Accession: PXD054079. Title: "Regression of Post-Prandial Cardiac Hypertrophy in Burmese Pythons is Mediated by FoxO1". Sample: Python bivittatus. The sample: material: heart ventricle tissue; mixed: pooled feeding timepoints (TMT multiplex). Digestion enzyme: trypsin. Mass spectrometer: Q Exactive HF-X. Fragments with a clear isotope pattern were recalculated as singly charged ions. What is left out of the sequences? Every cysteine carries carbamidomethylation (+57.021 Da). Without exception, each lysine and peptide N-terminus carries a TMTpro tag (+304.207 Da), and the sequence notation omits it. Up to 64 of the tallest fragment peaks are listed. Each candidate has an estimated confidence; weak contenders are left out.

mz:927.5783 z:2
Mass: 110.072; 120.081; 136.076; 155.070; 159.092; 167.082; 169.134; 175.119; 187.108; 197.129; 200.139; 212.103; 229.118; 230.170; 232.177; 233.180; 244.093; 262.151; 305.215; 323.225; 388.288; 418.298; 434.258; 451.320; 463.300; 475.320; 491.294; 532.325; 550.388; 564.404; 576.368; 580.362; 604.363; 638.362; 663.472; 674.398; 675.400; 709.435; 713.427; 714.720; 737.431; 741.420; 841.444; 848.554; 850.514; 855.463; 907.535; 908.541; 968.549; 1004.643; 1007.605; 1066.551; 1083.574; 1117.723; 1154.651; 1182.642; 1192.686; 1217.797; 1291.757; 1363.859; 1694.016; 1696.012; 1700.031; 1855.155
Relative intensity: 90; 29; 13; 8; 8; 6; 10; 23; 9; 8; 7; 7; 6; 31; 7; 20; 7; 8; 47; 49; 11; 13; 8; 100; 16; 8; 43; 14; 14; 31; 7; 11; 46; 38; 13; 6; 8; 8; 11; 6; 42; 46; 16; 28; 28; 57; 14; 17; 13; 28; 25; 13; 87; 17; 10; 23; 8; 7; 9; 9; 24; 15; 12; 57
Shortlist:
  WFVLGVGQVIK (firm, 99%)
Modified residues: only the fixed ones
Molecular formula: C78[13C]14H146N16[15N]4O19
Calculated monoisotopic mass: 1853.1424 Da
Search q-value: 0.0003
Precursor neutral mass: 1853.142 Da
Interpreted peaks: immonium F at 120.081 | immonium W at 159.092 | cleaved tag at 305.215 | y1 at 451.320 | a1 at 463.300 | b1 at 491.294 | y2 at 564.404 | b2 at 638.362 | y3 at 663.472 | a3 at 709.435 | b3 at 737.431 | y5 at 848.554 | b4 at 850.514 | b5 at 907.535 | y7 at 1004.643 | y8 at 1117.723 | y10 at 1363.859